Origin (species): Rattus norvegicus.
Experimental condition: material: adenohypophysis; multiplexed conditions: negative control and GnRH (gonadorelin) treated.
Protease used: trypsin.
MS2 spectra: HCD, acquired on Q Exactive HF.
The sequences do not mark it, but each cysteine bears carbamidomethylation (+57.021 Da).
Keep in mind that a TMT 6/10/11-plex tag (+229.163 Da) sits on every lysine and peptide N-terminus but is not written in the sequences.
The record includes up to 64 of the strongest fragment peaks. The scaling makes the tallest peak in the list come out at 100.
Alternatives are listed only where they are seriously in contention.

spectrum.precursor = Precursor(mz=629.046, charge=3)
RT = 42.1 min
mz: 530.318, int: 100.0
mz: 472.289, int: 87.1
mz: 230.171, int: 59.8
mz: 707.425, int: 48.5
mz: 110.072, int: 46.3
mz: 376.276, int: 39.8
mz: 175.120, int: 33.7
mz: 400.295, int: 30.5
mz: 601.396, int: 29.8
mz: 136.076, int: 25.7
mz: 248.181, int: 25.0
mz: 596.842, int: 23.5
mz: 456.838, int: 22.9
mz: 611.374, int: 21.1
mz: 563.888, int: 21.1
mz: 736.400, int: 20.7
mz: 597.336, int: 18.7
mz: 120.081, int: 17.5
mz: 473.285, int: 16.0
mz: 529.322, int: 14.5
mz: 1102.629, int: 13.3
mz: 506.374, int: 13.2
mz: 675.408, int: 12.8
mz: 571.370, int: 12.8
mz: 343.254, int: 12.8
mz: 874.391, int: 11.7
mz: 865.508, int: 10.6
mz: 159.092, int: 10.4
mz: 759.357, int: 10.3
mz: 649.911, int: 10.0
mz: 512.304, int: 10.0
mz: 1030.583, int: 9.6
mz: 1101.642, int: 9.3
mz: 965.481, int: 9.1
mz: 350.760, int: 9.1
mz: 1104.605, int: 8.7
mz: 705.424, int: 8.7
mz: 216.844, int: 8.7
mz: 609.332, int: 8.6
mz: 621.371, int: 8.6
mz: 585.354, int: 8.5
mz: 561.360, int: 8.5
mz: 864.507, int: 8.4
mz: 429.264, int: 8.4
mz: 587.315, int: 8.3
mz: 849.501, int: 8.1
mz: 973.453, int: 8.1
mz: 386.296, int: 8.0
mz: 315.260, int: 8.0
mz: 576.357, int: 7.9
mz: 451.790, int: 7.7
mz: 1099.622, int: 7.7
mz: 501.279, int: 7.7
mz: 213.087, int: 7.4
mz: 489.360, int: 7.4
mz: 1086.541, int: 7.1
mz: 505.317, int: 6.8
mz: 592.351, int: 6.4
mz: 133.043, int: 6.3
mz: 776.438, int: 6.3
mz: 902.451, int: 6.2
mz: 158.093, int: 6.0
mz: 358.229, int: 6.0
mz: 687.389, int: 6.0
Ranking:
  KLVIVN[Deamidated]GDDPLSR 99%
Modifications: deamidation on N6; Explained intensity: 36%; Bond coverage: 8 of 12; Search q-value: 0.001; Protein: DNA-directed RNA polymerase subunit (Polr2a, D4A5A6); Organism: Rattus norvegicus; Observed mass: 1884.116 Da; Order not fixed by the main ion series: K1-L2, G7-D8, P10-S12
Assignments:
- 158.093: y1-NH3
- 175.120: y1
- 230.171: tag ion
- 350.760: b2^2
- 400.295: b3^2
- 456.838: b4^2
- 472.289: y4
- 506.374: b5^2
- 563.888: b6^2
- 587.315: y5
- 649.911: b8^2
- 707.425: b9^2
- 759.357: y7
- 874.391: y8
- 973.453: y9
- 1086.541: y10